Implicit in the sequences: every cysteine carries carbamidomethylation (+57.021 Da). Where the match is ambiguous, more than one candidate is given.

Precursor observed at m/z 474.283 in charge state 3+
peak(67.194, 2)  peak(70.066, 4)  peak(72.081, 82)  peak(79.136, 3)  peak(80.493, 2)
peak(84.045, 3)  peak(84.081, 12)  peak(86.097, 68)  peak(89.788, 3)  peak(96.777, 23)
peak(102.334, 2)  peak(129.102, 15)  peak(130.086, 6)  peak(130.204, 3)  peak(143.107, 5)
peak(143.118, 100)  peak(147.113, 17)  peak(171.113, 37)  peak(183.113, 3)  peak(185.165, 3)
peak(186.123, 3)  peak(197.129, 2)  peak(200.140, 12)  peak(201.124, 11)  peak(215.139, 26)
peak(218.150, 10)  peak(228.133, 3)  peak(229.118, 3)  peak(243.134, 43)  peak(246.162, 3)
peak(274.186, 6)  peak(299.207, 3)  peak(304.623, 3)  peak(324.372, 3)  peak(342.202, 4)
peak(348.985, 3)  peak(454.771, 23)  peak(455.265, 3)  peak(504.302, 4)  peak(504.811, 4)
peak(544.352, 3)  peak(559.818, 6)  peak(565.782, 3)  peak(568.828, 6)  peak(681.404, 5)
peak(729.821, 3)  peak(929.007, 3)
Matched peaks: 143.118 -> a2, 72.081 -> imm(V), 86.097 -> imm(L/I), 243.134 -> internal-LE, 171.113 -> b2, 215.139 -> internal-LE-CO, 454.771 -> y9^2, 147.113 -> y1, 129.102 -> y1-H2O, 200.140 -> y2-H2O, 84.081 -> imm(K-NH3), 201.124 -> y2-NH3, 218.150 -> y2, 130.086 -> y1-NH3, 559.818 -> y11-H2O^2, 568.828 -> y11^2, 681.404 -> y6, 504.302 -> y10^2, 342.202 -> internal-VLE, 229.118 -> internal-EV, 84.045 -> imm(E-H2O), 544.352 -> y5, 228.133 -> internal-VAG
Shortlist:
1. AVLEVAGVHNVLAK at M+1 (confidence 90%)
Mods: none
Elemental formula: C64H110N18O18
Intensity explained: 84%
Precursor neutral mass: 1419.827 Da (M+1 peak)
Order taken from the database: A1-V2, A6-V8, N10-L12

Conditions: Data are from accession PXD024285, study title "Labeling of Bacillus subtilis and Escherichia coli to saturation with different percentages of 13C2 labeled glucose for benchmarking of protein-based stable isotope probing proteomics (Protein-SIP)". Species listed for the study: Escherichia coli and Bacillus subtilis subsp. subtilis 6051-HGW. Sample conditions: strain: K12; material: cells; medium: M9 minimal medium with glucose; treatment: glucose-2-13C labeling; dose: 0% 13C2 glucose (natural abundance). Digest: trypsin. Spectra were recorded on Q Exactive Plus using HCD fragmentation.